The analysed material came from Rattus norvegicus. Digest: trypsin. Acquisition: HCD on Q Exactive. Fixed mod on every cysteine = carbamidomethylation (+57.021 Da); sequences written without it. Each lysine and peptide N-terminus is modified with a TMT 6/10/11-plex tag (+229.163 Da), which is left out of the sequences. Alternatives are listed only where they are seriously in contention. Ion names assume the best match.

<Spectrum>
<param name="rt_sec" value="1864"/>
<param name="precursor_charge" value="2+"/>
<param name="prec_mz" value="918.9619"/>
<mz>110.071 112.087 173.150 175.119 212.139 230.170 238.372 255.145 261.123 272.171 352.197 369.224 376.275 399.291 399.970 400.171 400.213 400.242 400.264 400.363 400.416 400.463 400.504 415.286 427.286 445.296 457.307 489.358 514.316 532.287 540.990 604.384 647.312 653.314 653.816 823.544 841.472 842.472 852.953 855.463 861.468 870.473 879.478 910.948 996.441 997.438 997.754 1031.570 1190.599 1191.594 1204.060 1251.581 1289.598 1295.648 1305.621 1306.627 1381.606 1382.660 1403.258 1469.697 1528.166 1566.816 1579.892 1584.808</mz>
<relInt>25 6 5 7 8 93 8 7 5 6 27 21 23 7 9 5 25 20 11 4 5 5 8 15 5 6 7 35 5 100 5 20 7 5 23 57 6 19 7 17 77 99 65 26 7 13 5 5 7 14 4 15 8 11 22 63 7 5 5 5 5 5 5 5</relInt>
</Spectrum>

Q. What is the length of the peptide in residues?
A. Peptide length = 14 residues.

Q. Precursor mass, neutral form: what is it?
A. The m/z less the proton mass (1.00728), all multiplied by 2, is 1835.909 Da.

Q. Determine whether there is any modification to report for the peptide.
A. No, there is none to report.

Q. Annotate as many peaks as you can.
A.
175.119: y1
272.171: y2
369.224: y3
532.287: y4
647.312: y5
996.441: y8
457.307: b2
841.472: b6
1190.599: b9
1305.621: b10
653.314: b10++
255.145: y2-NH3
352.197: y3-NH3
112.087: imm. R-NH3
230.170: whole tag

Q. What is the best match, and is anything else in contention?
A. ARPATDSFDDYPPR - 0.99